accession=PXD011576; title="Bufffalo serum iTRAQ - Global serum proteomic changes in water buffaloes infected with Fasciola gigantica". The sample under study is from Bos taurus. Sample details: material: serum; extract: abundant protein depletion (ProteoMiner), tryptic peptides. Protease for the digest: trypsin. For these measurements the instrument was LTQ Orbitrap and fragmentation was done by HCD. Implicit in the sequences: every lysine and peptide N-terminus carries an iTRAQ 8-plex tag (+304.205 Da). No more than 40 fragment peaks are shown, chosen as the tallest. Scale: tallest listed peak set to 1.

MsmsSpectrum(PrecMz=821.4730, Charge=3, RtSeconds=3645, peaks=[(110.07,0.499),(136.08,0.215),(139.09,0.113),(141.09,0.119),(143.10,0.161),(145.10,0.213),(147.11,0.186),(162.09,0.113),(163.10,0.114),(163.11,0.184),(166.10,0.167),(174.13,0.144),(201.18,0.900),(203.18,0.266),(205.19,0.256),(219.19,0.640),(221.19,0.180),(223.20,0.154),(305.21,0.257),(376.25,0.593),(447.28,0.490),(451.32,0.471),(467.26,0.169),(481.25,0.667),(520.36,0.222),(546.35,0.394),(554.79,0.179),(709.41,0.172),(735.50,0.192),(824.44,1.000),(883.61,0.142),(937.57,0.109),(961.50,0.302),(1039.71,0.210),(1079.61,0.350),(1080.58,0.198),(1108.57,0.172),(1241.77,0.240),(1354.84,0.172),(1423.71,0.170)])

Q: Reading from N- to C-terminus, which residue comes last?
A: K, that is, lysine.

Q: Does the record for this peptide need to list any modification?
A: Yes. To report: deamidation on N5.

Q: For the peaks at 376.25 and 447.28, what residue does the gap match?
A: The gap is 71.03, which matches alanine (A), residue mass 71.04.

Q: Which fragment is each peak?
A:
451.32,y1
883.61,y2
1039.71,y4
520.36,y4^2+
1241.77,y6
1354.84,y7
376.25,b1
447.28,b2
546.35,b3
709.41,b4
824.44,b5
961.50,b6
481.25,b6^2+
1108.57,b7
554.79,b7^2+
1423.71,b10
1080.58,a7
110.07,imm(H)
136.08,imm(Y)
305.21,intact tag

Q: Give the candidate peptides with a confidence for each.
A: AAVYN[Deamidated]HFISDGVKK
Estimated probability: 99%

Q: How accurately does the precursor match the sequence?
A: Calc. m/z 821.4772, error -5.1 ppm.

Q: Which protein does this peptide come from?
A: Complement C3 (C3, Q2UVX4), residues 913 to 926.

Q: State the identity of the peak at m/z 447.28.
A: The peak at m/z 447.28 comes from b2, that is, the first 2 residues (AA), charge 1+.